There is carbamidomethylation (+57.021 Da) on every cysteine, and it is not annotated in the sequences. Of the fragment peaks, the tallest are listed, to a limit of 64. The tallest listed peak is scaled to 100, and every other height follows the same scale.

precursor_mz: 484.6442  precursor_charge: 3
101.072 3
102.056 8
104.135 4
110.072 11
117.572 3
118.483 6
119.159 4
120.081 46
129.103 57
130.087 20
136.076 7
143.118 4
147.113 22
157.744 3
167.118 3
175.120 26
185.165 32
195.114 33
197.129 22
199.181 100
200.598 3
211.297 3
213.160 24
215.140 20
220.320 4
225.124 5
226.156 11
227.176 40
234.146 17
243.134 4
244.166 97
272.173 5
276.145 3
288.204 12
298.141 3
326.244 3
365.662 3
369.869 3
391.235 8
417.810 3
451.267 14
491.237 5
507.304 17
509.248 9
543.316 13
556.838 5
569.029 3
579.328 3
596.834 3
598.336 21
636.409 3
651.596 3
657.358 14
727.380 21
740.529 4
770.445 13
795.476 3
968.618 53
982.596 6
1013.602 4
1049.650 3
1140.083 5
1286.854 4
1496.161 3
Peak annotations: [(147.11, "y1+"), (244.17, "y2+"), (1013.60, "y9+"), (507.30, "y9++"), (556.84, "y10++"), (227.18, "b2+"), (129.10, "y1-H2O+"), (130.09, "y1-NH3+"), (226.16, "y2-H2O+"), (199.18, "a2+"), (326.24, "int. ILV")]
Match: LILVLNKSDLVPK
Confidence: fairly high
Elemental formula: C68H122N16O18; Precursor mass error: -1.1 ppm; Share of listed intensity explained: 41%; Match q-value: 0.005; From protein: Guanine nucleotide-binding protein-like 3 (Gnl3, Q8CI11); Residues: 171-183; Organism: Mus musculus

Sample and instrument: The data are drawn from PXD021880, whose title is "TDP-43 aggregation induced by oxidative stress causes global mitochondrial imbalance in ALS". The sample originates from Mus musculus. Proteins were subjected to digestion with trypsin. Run on Q Exactive HF. Where isotope peaks gave a fragment's charge, it was converted to its singly charged m/z.